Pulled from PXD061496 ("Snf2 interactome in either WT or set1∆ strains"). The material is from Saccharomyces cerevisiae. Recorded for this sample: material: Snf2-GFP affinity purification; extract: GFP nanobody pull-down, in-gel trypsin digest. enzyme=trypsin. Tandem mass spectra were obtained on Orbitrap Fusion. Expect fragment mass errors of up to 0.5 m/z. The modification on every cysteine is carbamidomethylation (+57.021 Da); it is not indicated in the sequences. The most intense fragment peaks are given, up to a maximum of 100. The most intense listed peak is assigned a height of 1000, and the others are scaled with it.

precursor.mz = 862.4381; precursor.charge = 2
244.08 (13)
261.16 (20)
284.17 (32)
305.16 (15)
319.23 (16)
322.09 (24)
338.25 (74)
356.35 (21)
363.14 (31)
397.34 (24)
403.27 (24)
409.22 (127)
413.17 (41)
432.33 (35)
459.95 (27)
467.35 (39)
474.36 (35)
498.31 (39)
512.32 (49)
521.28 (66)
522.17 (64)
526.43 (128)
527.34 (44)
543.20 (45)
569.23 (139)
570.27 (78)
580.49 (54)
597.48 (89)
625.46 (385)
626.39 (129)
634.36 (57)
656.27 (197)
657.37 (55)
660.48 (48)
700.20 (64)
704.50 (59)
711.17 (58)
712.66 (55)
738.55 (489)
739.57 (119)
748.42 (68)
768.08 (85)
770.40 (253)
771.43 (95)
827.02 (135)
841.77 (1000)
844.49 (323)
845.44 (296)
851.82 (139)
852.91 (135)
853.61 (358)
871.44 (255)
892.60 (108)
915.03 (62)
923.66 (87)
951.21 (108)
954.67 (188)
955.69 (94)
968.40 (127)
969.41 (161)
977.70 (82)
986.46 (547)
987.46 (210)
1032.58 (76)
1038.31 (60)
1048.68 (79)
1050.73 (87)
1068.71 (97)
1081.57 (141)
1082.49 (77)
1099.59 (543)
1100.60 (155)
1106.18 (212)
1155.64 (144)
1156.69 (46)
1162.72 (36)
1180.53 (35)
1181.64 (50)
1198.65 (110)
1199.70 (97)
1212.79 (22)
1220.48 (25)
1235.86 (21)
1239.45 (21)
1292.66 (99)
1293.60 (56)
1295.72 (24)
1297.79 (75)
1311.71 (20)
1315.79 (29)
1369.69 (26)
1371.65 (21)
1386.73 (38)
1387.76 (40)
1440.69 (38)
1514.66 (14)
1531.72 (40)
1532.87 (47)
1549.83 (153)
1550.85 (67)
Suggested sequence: GIIELVLDTNSCAYR
How sure: 99%
Molecular formula: C74H122N20O25S | Theoretical neutral mass: 1722.8611 Da | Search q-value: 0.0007 | Protein: Transcription factor PDR1 (PDR1, P12383)
Peak identities:
338.25	y2
409.22	y3
569.23	y4
656.27	y5
770.40	y6
871.44	y7
986.46	y8
1099.59	y9
1198.65	y10
1311.71	y11
1440.69	y12
284.17	b3
413.17	b4
526.43	b5
625.46	b6
738.55	b7
954.67	b9
1068.71	b10
1155.64	b11
1315.79	b12
1386.73	b13
1549.83	b14
968.40	y8-H2O
969.41	y8-NH3
1081.57	y9-H2O
1180.53	y10-H2O
1181.64	y10-NH3
1050.73	b10-H2O
1297.79	b12-H2O
1369.69	b13-NH3
1531.72	b14-H2O
1532.87	b14-NH3
498.31	a5
597.48	a6
527.34	b5+i
626.39	b6+i
657.37	y5+i
739.57	b7+i
771.43	y6+i
955.69	b9+i
987.46	y8+i
1100.60	y9+i
1156.69	b11+i
1199.70	y10+i
1387.76	b13+i
1550.85	b14+i